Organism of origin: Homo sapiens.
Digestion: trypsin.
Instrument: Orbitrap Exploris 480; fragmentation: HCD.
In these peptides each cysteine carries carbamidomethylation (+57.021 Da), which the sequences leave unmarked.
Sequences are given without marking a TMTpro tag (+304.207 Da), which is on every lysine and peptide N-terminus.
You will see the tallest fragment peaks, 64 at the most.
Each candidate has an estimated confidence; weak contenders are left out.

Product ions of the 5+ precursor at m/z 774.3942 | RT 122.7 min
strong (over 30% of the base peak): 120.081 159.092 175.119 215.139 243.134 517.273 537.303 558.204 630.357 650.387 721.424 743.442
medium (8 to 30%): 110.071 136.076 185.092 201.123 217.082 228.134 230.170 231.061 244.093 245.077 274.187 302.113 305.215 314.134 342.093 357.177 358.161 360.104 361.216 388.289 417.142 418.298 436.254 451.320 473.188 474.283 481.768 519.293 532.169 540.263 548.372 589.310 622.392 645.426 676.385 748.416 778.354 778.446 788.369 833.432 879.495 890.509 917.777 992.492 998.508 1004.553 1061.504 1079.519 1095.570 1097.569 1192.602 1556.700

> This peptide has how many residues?
32 residues long.

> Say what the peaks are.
{"y1": 175.119, "y2": 274.187, "y4": 517.273, "y5": 630.357, "y6": 743.442, "y7": 890.509, "y8": 1004.553, "b1": 436.254, "b2": 537.303, "b3": 650.387, "b4": 721.424, "b5": 778.446, "b6": 879.495, "b8": 1095.570, "b16^2+": 992.492, "b18^2+": 1097.569, "b23^3+": 917.777, "b2-H2O": 519.293, "a3": 622.392, "int PS": 185.092, "int VT": 201.123, "int TI": 215.139, "int TD": 217.082, "int IN": 228.134, "int NE": 244.093, "int ED": 245.077, "int DTP": 314.134, "int LNE": 357.177, "int EDI": 358.161, "int PSEED": 558.204, "Imm-H": 110.071, "Imm-F": 120.081, "intact tag": 305.215}

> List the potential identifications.
MTIAGTTDTPTDVTHHPIPSEEDINFILNEVR
Est. probability: 99%

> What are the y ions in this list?
y1, y2, y4, y5, y6, y7 and y8.

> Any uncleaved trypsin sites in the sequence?
It has none.